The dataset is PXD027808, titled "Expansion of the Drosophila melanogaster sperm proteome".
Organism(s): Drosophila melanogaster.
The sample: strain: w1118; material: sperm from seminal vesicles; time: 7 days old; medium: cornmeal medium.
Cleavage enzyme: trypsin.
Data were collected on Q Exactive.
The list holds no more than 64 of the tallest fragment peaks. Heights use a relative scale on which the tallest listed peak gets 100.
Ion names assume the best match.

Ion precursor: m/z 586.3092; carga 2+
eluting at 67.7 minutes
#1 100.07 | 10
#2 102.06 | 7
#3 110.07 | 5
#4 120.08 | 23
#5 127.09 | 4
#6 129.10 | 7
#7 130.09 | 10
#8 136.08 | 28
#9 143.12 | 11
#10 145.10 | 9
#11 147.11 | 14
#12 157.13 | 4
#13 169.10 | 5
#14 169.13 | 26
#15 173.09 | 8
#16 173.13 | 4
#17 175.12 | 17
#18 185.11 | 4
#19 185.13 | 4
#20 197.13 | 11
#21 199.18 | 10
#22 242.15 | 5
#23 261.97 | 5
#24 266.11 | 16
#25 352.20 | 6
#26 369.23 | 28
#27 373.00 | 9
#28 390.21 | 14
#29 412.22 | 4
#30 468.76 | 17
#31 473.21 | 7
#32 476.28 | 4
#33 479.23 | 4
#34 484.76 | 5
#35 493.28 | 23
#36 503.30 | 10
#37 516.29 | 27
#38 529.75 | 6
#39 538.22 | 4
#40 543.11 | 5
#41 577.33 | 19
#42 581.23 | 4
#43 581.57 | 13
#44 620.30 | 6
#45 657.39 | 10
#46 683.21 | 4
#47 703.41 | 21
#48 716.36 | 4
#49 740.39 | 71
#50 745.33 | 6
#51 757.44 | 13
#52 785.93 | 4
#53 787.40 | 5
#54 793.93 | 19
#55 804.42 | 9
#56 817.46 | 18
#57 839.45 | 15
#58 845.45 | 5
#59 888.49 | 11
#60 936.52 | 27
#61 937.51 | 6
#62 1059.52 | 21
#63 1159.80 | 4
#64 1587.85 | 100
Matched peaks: 102.06 a1; 129.10 y1-H2O; 130.09 y1-NH3; 147.11 y1; 266.11 b3-H2O; 390.21 y3; 484.76 y9-NH3++; 493.28 y9++; 503.30 y4; 538.22 b6-H2O; 703.41 y6; 817.46 y7; 888.49 y8
Possible identities:
1. EGPANSLLGWK 99%
Mods: none | Chemical formula: C53H82N14O16 | Precursor error: +0.4 ppm | Share of listed intensity explained: 19% | Bonds covered: 7 of 10 | Order taken from the database: E1-G2, S6-L7, G9-W10
Probably co-isolated: ATSVRPQFDGLAFPPR [z=3] - 173.09 b2; 175.12 y1; 369.23 y3; 516.29 y4; 757.44 y7; 1059.52 b10